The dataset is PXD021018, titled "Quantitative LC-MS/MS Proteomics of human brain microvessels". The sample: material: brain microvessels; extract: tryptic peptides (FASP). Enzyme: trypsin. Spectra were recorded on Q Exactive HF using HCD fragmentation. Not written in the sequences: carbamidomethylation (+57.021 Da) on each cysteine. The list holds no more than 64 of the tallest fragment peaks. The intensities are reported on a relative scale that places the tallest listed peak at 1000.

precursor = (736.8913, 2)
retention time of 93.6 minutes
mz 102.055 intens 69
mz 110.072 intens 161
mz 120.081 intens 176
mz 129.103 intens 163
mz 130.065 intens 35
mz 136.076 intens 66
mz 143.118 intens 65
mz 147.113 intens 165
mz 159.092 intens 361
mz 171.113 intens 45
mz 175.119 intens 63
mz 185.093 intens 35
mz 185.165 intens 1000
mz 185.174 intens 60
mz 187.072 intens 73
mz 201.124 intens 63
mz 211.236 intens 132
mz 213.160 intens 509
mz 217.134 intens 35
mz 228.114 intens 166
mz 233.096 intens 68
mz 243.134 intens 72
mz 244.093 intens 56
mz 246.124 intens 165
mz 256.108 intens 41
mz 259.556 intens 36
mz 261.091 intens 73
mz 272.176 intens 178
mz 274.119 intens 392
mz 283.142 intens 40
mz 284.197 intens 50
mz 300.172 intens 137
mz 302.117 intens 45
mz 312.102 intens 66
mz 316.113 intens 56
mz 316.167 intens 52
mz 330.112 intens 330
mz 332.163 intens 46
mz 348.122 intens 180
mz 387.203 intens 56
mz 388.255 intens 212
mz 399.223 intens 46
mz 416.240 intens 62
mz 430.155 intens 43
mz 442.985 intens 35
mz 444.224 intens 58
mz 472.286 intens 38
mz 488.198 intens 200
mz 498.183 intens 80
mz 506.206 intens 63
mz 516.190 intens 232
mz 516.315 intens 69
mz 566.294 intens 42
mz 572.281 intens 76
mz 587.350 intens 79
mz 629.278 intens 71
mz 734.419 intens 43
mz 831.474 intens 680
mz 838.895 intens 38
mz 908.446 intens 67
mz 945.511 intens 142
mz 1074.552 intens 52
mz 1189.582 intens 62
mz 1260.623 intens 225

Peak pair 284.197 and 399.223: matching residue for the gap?
The observed gap, 115.026, agrees with the residue mass of aspartate (D), 115.027.

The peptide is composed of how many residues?
14 residues in total.

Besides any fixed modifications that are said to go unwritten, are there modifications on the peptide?
None.

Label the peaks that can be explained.
102.055 [imm(E)], 120.081 [imm(F)], 129.103 [y1-H2O], 143.118 [int VA-CO], 147.113 [y1], 171.113 [int VA], 185.165 [a2], 187.072 [int AD], 213.160 [b2], 244.093 [int EN], 284.197 [b3], 316.113 [int ADE], 316.167 [int PFA], 388.255 [y4], 399.223 [b4], 416.240 [y8^2+], 430.155 [int ADEN], 444.224 [int PFAQ], 516.315 [y5], 572.281 [int PFAQGA], 587.350 [y6], 734.419 [y7], 831.474 [y8], 945.511 [y9], 1074.552 [y10], 1189.582 [y11], 1260.623 [y12]

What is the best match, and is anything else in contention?
LVADENPFAQGALK [near certain, 99%]